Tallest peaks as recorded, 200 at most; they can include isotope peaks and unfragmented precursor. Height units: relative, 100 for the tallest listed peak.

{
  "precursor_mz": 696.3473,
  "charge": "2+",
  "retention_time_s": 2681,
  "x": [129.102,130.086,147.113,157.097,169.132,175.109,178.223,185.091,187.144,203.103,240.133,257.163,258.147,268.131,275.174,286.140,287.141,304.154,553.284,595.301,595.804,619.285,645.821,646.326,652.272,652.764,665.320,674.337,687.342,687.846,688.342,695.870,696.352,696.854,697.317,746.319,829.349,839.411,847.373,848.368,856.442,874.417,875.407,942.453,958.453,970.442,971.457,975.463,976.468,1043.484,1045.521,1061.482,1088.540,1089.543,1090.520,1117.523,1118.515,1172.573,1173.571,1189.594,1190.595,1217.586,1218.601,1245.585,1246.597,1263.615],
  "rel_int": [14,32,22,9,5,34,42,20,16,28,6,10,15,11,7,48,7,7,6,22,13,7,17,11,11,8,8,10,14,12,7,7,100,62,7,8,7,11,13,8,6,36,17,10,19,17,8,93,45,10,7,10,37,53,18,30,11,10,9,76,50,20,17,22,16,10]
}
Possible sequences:
1) TTTITGLEMFQK + a sodium ion in place of a proton (+21.982 Da) (site open)	good
Observed mass: 1390.680 Da
Identified fragments:
y1-H2O 129.102
y1-NH3 130.086
y1 147.113
a2 175.109
b2-H2O 185.091
b2 203.103
y2-H2O 257.163
y2-NH3 258.147
y2 275.174
b3-H2O 286.140
b3-H2O isotope 287.141
b3 304.154
y4 553.284
y10++ 595.301
y10++ isotope 595.804
y11++ 645.821
y11++ isotope 646.326
p-H2O++ 687.342
p-H2O++ isotope 687.846
p-H2O++ 2nd isotope 688.342
p++ 696.352
p++ isotope 696.854
b8 839.411
y7 874.417
y8-NH3 958.453
b9 970.442
y8 975.463
y8 isotope 976.468
y9 1088.540
b10 1117.523
y10-NH3 1172.573
y10-NH3 isotope 1173.571
y10 1189.594
y10 isotope 1190.595
a11 1217.586
b11 1245.585
b11 isotope 1246.597

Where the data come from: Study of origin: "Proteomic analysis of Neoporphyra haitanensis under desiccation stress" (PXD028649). The sample is from Pyropia haitanensis. Experimental condition: material: thalli; treatment: hydrated (control). Protease used: trypsin. Acquired on Orbitrap Fusion Lumos with HCD.